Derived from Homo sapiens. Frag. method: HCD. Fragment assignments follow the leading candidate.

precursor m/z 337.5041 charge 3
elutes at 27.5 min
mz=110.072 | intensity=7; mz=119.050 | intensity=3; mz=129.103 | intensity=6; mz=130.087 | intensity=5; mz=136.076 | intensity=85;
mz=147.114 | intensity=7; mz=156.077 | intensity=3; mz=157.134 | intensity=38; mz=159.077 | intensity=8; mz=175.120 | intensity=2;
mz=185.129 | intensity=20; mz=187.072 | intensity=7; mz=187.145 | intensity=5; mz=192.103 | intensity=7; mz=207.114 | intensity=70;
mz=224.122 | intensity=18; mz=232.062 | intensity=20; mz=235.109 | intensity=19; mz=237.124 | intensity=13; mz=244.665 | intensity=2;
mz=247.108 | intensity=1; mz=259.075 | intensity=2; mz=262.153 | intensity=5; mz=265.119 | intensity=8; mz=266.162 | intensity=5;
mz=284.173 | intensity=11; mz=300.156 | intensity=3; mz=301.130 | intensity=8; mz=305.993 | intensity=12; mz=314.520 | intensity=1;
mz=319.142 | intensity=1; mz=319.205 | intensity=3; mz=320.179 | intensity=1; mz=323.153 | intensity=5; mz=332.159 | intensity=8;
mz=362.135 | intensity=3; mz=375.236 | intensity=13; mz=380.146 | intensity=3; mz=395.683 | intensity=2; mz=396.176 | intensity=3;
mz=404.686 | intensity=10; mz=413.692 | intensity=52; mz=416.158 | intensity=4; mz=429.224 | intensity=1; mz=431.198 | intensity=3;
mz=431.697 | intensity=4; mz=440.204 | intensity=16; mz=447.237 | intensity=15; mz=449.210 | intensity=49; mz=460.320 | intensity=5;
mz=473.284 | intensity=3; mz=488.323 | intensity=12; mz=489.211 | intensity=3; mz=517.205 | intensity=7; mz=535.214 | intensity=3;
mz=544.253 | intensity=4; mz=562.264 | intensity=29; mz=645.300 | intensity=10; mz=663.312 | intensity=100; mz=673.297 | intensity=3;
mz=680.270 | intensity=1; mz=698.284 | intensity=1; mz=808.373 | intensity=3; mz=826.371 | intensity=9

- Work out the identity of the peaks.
  immonium H = 110.072, y1-H2O = 129.103, y1-NH3 = 130.087, immonium Y = 136.076, y1 = 147.114, a2 = 157.134, b2 = 185.129, internal-AY-CO = 207.114, y3²⁺ = 224.122, internal-AY = 235.109, internal-YT-CO = 237.124, internal-YT-H2O = 247.108, internal-YT = 265.119, y2-H2O = 266.162, y2 = 284.173, internal-YH = 301.130, y5-H2O²⁺ = 323.153, y5²⁺ = 332.159, internal-YTD-H2O = 362.135, internal-YTD = 380.146, y6-H2O²⁺ = 404.686, y6²⁺ = 413.692, internal-DYH = 416.158, y3-H2O = 429.224, y7-H2O²⁺ = 440.204, y3 = 447.237, y7²⁺ = 449.210, internal-TDYH = 517.205, y4-H2O = 544.253, y4 = 562.264, y5-H2O = 645.300, y5 = 663.312, y6-H2O = 808.373, y6 = 826.371

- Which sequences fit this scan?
  1) LAYTDYHK | 99%

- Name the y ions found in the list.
  y1, y2, y3, y4, y5, y6 and y7.

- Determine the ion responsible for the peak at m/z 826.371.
  The ion y6 gives the peak at m/z 826.371; it corresponds to the last 6 residues (YTDYHK), charge 1+.

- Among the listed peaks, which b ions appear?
  b2.

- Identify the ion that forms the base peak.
  The peak at m/z 663.312 is the ion y5, which here means the last 5 residues (TDYHK), charge 1+.